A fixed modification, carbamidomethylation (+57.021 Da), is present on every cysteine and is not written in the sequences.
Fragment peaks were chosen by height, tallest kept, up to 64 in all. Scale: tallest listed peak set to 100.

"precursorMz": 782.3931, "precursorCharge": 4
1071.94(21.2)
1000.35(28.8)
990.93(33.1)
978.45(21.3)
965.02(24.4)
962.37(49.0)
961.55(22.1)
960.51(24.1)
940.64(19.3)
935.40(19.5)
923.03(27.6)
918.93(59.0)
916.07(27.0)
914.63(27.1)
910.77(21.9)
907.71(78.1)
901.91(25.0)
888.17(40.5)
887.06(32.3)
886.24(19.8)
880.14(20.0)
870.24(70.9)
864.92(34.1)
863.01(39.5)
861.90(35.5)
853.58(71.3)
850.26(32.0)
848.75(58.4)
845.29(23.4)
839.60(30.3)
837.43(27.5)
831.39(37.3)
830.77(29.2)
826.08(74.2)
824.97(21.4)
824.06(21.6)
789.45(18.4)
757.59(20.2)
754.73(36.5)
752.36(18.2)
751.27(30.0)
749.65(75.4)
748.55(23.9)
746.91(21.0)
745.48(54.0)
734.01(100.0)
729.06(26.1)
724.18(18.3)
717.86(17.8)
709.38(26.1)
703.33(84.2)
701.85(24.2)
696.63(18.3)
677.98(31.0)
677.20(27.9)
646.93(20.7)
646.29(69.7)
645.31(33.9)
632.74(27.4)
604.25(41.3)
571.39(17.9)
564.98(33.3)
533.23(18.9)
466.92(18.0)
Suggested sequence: DQYLHRFPAYLQQLSM(ox)ESNGKAITRSG [very high, 99%]
PTMs: oxidation on M16
Formula: C136H212N40O43S
Calculated monoisotopic mass: 3125.5353 Da
Mass error: +2.6 ppm
Share of listed intensity explained: 26%
Cleavages seen: 10 of 26
Measured neutral mass: 3125.543 Da
Stretches of unproven order: D1-Y3, L4-F7, P8-A9, S15-N19, G20-K21, I23-G27
Peak annotations:
- y5, 533.23
- b9++, 564.98
- y6, 604.25
- b10++, 646.29
- y13++, 677.20
- y14++, 734.01
- y8, 789.45
- b13++, 831.39
- y16++, 861.90
- y24+++, 907.71
- y17++, 918.93
- b7, 960.51
- y18++, 1000.35

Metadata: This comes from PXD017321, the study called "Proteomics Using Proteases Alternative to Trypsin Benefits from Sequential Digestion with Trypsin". Organism of origin: Schizosaccharomyces pombe OY26. Conditions of this sample: strain: oy26; material: whole cell lysate; extract: in-gel digest with AspN. Digestion protease: Asp-N. The mass spectrometer used was LTQ Orbitrap Elite, with CID as the fragmentation method. MS2 resolution: low (0.5 m/z tolerance).